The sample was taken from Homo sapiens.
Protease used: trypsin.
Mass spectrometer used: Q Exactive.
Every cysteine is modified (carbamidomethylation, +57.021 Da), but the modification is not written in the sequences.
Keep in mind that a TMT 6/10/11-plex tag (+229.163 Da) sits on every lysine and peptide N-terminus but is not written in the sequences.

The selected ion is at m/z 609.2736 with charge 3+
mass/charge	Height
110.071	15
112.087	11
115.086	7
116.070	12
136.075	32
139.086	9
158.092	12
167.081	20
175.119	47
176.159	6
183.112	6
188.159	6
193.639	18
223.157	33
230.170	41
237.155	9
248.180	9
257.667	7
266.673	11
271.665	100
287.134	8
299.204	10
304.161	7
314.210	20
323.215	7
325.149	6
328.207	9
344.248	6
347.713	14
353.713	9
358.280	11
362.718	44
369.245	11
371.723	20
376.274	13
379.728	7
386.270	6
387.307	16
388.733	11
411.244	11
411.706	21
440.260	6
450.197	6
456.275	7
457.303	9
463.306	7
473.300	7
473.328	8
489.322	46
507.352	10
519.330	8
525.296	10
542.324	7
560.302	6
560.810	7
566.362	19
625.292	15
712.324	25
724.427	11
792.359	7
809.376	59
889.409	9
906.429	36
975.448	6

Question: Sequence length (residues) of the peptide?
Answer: It contains 13 residues.

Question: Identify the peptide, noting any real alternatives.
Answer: RSS(+79.97)LS(+79.97)PPSSAYER
Match probability: 99%
Lower-ranked matches: none

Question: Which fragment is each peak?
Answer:
- 271.665: b3-H3PO4²⁺
- 809.376: y7
- 175.119: y1
- 230.170: cleaved tag
- 906.429: y8
- 136.075: imm Y
- 712.324: y6
- 411.706: b5-H3PO4²⁺
- 193.639: b1²⁺
- 625.292: y5
- 158.092: y1-NH3
- 112.087: imm R-NH3
- 237.155: b2²⁺
- 328.207: b4-H3PO4²⁺
- 889.409: y8-NH3
- 287.134: y2-NH3
- 456.275: b2-NH3
- 473.300: b2
- 304.161: y2
- 542.324: b3-H3PO4
- 450.197: y3-NH3
- 975.448: y9-H3PO4
- 386.270: b1

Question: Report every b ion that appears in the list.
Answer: b1 and b2.

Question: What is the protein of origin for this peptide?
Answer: Histone-lysine N-methyltransferase SETD2 (SETD2, Q9BYW2), residues 2078 to 2090.

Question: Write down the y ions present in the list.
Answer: y1, y2, y5, y6, y7 and y8.